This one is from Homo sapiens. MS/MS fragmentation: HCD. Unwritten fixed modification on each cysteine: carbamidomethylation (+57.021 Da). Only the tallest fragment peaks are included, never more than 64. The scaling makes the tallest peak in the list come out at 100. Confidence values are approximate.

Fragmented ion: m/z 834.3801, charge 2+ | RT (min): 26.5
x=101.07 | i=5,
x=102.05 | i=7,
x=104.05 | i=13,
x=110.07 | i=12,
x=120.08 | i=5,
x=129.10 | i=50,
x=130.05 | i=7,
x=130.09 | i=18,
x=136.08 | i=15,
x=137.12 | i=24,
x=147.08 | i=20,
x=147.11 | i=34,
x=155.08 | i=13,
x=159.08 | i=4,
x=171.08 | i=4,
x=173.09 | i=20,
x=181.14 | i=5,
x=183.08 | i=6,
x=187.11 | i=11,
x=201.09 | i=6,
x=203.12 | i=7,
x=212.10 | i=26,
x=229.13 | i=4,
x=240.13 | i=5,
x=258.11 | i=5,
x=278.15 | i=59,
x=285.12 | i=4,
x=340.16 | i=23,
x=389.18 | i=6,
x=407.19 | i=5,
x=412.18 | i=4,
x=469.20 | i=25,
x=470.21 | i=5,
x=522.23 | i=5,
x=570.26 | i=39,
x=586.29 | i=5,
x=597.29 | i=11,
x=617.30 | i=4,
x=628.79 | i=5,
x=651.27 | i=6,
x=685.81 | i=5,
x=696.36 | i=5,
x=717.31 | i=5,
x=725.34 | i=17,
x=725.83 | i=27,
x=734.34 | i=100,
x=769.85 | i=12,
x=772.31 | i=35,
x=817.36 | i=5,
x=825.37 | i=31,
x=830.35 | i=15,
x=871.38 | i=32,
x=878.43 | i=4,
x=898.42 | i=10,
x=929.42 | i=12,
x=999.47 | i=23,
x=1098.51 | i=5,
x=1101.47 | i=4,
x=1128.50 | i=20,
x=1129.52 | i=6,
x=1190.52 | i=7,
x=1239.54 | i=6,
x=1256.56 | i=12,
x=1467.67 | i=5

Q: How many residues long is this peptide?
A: It has 14 residues.

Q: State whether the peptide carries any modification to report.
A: Nope.

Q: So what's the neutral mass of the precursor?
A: 1666.746 Da, calculated as (m/z − 1.00728) × 2.

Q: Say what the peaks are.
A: y1 147.11 | y2 278.15 | y3 407.19 | y4 570.26 | y6 772.31 | y7 871.38 | y8 999.47 | y9 1128.50 | y10 1256.56 | y10 2+ 628.79 | y11 2+ 685.81 | y12 1467.67 | y12 2+ 734.34 | y13 2+ 769.85 | b2 201.09 | b4 412.18 | b10 1098.51 | y1-H2O 129.10 | y1-NH3 130.09 | y3-H2O 389.18 | y10-NH3 1239.54 | y12-H2O 2+ 725.34 | y12-NH3 2+ 725.83 | b2-H2O 183.08 | b5-H2O 522.23 | b6-H2O 651.27 | b8-H2O 878.43 | a1 102.05 | a2 173.09 | prec-H2O 2+ 825.37 | int VS 187.11 | int PN 212.10 | int QE 258.11 | int PNQ 340.16 | int PNQE 469.20 | int PNQEK 597.29 | int PNQEKV 696.36 | immonium Q 101.07 | immonium M 104.05 | immonium Y 136.08

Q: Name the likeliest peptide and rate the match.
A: EAPNQEKVSDYEMK 0.99

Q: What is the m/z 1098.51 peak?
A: Peak at m/z 1098.51, assigned b10: the first 10 residues (EAPNQEKVSD), charge 1+.

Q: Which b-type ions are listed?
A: b2, b4 and b10.

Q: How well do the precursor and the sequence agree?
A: Theory gives m/z 834.3827; the error is then -3.1 ppm.